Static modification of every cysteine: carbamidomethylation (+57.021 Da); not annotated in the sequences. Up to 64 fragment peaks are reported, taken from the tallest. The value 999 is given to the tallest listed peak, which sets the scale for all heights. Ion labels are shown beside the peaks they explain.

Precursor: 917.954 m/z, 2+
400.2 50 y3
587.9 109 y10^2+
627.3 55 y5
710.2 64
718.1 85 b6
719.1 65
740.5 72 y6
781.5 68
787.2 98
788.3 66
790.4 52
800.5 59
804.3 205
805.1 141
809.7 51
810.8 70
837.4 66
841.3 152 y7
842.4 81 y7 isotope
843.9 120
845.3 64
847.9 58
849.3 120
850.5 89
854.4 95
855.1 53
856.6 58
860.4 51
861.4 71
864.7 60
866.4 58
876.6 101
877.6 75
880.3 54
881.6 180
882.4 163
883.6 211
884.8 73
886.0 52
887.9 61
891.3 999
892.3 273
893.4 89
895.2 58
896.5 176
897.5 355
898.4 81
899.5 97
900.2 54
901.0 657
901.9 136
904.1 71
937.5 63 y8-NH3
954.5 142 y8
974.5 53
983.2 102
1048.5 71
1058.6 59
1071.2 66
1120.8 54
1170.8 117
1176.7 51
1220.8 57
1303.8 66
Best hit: [+42.0106]-MQDEDGYITLNIKPR, probability 90%
Modified residues: acetylation on the N-terminus
Matched intensity: 11%
Bond coverage: 7 of 14

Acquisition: The proteins underwent trypsin digestion. Ions fragmented via CID. Low-resolution MS/MS; allow 0.5 m/z on fragment masses.